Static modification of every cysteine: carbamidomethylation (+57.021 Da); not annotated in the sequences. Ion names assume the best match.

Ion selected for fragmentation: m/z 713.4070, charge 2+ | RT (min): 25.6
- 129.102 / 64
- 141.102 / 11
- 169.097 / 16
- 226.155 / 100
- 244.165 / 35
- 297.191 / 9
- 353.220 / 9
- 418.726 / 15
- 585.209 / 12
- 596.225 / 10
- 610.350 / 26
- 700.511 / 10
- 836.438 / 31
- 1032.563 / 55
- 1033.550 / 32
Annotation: y2 +PK = 244.165 | y6 = 610.350 | y8 +PE = 836.438 | y8++ = 418.726 | y10 +PV = 1032.563 | b2 +PA = 169.097 | y1-H2O = 129.102 | y2-H2O = 226.155 | a2 = 141.102 | int APK = 297.191
First choice: PAPKPVPEPAPTPK
Confidence: fairly confident, 90%
PTMs: none; Chemical formula: C67H108N16O18; Monoisotopic mass: 1424.8028 Da; Error: -2.3 ppm; Bonds covered: 5 of 13; Precursor neutral mass: 1424.799 Da; Order taken from the database: P1-A2, P3-K4, P5-V6, P7-E8, P9-T12, P13-K14

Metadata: Recorded for this sample: organism: Mycobacterium smegmatis; material: cell lysate immunoprecipitate; treatment: anti-FLAG pull-down; time: 12 h growth. The peptides result from digestion with trypsin. Setup: orbitrap, HCD.